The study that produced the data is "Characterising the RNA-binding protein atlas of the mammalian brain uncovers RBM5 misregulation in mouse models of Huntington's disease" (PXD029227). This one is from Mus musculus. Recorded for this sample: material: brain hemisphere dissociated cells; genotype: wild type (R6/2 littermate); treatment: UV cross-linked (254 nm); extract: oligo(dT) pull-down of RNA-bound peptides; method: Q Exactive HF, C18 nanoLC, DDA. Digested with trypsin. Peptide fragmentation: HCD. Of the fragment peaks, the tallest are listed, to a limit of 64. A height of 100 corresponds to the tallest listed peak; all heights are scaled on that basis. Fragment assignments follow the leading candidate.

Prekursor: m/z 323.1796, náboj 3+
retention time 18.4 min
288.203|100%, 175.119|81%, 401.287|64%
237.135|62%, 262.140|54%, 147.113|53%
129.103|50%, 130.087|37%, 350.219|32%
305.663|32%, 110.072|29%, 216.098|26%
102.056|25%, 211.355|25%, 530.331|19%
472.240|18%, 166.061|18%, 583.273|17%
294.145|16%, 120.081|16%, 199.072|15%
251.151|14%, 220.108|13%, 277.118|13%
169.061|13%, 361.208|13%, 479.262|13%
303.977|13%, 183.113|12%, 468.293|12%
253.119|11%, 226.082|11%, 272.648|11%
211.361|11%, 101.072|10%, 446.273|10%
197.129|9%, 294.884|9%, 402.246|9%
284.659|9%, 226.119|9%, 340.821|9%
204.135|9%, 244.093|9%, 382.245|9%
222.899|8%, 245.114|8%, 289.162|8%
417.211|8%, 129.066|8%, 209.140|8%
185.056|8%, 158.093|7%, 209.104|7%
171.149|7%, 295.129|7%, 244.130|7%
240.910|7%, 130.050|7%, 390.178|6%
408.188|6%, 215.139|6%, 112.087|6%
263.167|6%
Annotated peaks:
ion	m/z
y1	147.113
y2	262.140
y3	361.208
b2	237.135
b3	350.219
b4	479.262
y1-H2O	129.103
y1-NH3	130.087
y2-H2O	244.130
y2-NH3	245.114
y4-NH3	472.240
a2	209.140
immonium Q	101.072
immonium E	102.056
immonium H	110.072
Proposed peptide: VHLEQVDK - very strong
Modified residues: none
Formula: C42H70N12O14
Theoretical neutral mass: 966.5134 Da
Cleavages seen: 6 of 7
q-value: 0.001
Source protein: RING finger protein unkempt homolog (Unk, Q8BL48)
Location: 752-759
Protein's organism: Mus musculus
Measured neutral mass: 966.517 Da